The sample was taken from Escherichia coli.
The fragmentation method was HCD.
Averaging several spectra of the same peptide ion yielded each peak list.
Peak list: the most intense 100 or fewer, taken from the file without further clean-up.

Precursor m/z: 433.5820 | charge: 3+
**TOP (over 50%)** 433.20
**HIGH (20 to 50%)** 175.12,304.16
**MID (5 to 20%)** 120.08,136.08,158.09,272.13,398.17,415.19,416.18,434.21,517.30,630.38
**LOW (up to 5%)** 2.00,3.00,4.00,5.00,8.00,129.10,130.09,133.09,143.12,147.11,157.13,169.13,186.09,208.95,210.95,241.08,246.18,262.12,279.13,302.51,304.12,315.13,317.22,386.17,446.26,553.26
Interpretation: NAEALAVIAEAVK (confident, 99%)
Mods: none; From protein: Enolase (eno, P0A6P9); Location: 219-231; Protein's organism: Escherichia coli
Matched peaks:
129.10 y1-H2O+
130.09 y1-NH3+
147.11 y1+
158.09 a2+
186.09 b2+
246.18 y2+
272.13 int. AEA
315.13 b3+
317.22 y3+
386.17 b4+
446.26 y4+
517.30 y5+
553.26 b6-NH3+
630.38 y6+